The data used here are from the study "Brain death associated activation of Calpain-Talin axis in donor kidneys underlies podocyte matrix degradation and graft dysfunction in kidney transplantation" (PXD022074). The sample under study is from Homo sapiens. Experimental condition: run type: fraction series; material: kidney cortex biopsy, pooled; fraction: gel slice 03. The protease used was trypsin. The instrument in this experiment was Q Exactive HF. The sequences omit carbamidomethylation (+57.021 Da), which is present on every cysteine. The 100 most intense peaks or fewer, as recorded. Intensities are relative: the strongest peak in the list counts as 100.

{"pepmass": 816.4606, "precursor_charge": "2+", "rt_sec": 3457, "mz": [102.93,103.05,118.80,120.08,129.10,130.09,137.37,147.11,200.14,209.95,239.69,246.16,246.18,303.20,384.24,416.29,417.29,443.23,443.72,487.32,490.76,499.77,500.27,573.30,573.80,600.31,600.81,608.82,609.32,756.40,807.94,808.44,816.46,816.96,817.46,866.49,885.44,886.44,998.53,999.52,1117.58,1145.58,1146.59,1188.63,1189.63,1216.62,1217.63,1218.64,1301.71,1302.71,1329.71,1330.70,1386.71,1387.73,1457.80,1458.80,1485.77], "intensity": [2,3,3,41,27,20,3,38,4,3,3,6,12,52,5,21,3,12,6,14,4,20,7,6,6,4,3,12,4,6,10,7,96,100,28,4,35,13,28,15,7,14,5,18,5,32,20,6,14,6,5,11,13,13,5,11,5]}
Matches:
1) NLRESGVELFAIGVK | very high
Modifications: none; Monoisotopic mass: 1630.9043 Da; Backbone bonds with an ion: 10 of 14; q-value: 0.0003; Protein: Collagen alpha-1(XIV) chain (COL14A1, Q05707); Position in protein: 281-295; Order taken from the database: N1-R3, E4-S5, G6-V7
Fragment matches:
147.11	y1
246.18	y2
303.20	y3
416.29	y4
487.32	y5
384.24	b3
600.31	b5
756.40	b7
885.44	b8
443.23	b8++
998.53	b9
499.77	b9++
1145.58	b10
573.30	b10++
1216.62	b11
608.82	b11++
1329.71	b12
129.10	y1-H2O
130.09	y1-NH3
490.76	b9-H2O++
200.14	a2
1188.63	a11
807.94	precursor-NH3++
816.46	precursor++
120.08	Imm-F
417.29	y4 13C
443.72	b8++ 13C
500.27	b9++ 13C
573.80	b10++ 13C
609.32	b11++ 13C
808.44	precursor-NH3++ 13C
816.96	precursor++ 13C
817.46	precursor++ 13C2
1146.59	b10 13C
1189.63	a11 13C
1217.63	b11 13C
1218.64	b11 13C2